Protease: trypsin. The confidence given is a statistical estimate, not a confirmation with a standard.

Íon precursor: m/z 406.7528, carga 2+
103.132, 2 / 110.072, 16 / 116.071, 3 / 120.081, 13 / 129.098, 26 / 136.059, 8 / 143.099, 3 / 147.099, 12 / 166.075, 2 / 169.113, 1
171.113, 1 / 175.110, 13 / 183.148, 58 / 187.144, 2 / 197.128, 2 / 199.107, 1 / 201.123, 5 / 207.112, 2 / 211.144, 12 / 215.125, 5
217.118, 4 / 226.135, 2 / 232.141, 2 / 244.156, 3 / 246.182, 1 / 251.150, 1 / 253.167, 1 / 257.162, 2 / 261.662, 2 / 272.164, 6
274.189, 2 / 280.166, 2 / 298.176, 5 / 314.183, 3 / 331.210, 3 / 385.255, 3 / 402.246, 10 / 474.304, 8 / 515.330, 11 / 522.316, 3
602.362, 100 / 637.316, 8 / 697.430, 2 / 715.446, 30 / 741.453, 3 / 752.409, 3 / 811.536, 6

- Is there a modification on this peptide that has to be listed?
  None.

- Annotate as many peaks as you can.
  602.362 y6 | 183.148 a2 | 715.446 y7 | 211.144 b2 | 515.330 y5 | 402.246 y4 | 298.176 b3 | 201.123 IS internal | 331.210 y3 | 314.183 y3-NH3 | 232.141 y2 | 280.166 b3-H2O | 697.430 y7-H2O | 171.113 AV internal

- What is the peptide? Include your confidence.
  PISLAVGR
Estimated probability: 99%

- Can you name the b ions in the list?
  b2 and b3.

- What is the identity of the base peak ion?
  The ion observed at m/z 602.362 is y6. It represents the last 6 residues (SLAVGR), charge 1+.

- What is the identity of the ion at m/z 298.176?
  m/z 298.176 corresponds to b3, i.e. the first 3 residues (PIS), charge 1+.

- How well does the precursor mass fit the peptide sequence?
  We calculate m/z 406.7531, so the error is -0.7 ppm.